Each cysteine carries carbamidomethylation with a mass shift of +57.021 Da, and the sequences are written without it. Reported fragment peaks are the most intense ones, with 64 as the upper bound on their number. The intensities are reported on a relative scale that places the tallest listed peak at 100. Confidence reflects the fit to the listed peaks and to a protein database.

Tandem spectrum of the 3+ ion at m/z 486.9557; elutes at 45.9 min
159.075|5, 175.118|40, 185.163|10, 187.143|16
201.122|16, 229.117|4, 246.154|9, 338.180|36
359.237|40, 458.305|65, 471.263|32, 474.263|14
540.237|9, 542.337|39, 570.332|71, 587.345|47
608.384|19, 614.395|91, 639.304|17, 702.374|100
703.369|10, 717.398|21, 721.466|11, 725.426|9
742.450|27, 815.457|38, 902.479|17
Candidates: {"SRVQVFQGVVIAR": 0.99}
Modifications: none
Chemical formula: C65H111N21O17
Monoisotopic mass: 1457.8467 Da
Precursor mass error: -1.0 ppm
Share of listed intensity explained: 57%
Cleavages seen: 9 of 12
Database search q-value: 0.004
Measured neutral mass: 1457.845 Da
Order taken from the database: S1-Q4
Assigned peaks: y6 614.395 | b5 570.332 | y4 458.305 | y3 359.237 | y1 175.118 | a5 542.337 | b4 471.263 | y7 742.450 | b6 717.398 | b8 902.479 | y2 246.154 | y7-NH3 725.426

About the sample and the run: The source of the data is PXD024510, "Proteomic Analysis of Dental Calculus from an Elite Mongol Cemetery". Peptides were generated by digestion with trypsin. The data come from Q Exactive.